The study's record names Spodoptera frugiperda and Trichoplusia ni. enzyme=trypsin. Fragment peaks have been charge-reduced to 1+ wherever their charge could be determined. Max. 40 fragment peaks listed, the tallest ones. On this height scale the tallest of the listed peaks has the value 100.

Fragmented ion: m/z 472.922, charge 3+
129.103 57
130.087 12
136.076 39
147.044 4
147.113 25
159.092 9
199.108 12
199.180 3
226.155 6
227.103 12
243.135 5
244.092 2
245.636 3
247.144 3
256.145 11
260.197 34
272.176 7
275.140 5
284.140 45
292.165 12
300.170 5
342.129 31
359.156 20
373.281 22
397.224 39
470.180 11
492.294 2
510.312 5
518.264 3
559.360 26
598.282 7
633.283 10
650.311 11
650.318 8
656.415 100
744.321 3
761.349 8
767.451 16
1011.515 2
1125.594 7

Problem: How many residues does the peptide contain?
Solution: Length: 11 residues.

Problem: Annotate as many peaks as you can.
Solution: 656.415 (y5), 129.103 (y1-H2O), 284.140 (internal-PW), 136.076 (immonium Y), 397.224 (internal-PWI), 260.197 (y2), 342.129 (internal-PED), 559.360 (y4), 147.113 (y1), 373.281 (y3), 767.451 (y6-NH3), 227.103 (internal-PE), 292.165 (b2), 130.087 (y1-NH3), 199.108 (internal-PE-CO), 256.145 (internal-PW-CO), 633.283 (b5), 159.092 (immonium W), 761.349 (b6), 272.176 (internal-WI-CO), 1125.594 (y9), 226.155 (internal-KP), 300.170 (internal-WI), 275.140 (b2-NH3), 744.321 (b6-NH3), 518.264 (b4), 244.092 (internal-DQ), 1011.515 (y8-NH3)

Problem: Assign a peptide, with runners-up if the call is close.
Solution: YKPEDQPWILK
Conf.: high, 99%

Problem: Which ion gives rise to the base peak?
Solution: Ion: y5. m/z: 656.415. Corresponds to the last 5 residues (PWILK), charge 1+.

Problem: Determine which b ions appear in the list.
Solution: b2, b4, b5 and b6.